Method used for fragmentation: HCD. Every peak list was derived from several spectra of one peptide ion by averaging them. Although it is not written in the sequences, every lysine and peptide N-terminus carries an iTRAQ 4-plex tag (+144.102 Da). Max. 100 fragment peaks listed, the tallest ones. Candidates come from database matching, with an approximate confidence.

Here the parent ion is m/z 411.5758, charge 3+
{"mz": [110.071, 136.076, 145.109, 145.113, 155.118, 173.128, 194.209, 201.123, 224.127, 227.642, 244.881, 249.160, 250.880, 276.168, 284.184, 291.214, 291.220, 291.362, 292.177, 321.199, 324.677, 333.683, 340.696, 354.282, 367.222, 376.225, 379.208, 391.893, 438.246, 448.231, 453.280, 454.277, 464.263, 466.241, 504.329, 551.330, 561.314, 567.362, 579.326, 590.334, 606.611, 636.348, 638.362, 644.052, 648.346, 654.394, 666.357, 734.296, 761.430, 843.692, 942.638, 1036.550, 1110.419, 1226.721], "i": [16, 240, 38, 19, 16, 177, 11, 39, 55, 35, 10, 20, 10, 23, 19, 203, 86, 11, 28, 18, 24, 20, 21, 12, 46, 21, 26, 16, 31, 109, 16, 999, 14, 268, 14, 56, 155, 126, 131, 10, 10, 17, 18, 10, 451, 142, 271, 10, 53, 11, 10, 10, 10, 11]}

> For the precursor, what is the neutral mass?
1231.706 Da, which is the difference m/z − 1.00728 multiplied by 3.

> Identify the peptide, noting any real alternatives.
FSSISIYK
Reliability: firm

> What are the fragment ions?
136.076 = imm Y, 145.109 = whole tag, 173.128 = internal-SI-CO, 201.123 = internal-SI, 227.642 = y2 2+, 284.184 = y3 2+, 291.214 = y1, 292.177 = b1, 379.208 = b2, 438.246 = a3, 448.231 = b3-H2O, 454.277 = y2, 466.241 = b3, 551.330 = a4, 561.314 = b4-H2O, 567.362 = y3, 579.326 = b4, 638.362 = a5, 648.346 = b5-H2O, 654.394 = y4, 666.357 = b5, 761.430 = b6-H2O

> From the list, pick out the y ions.
y1, y2, y3 and y4.

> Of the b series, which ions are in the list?
b1, b2, b3, b4 and b5.

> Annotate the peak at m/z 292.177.
It is b1 at m/z 292.177: the first residue (F), charge 1+.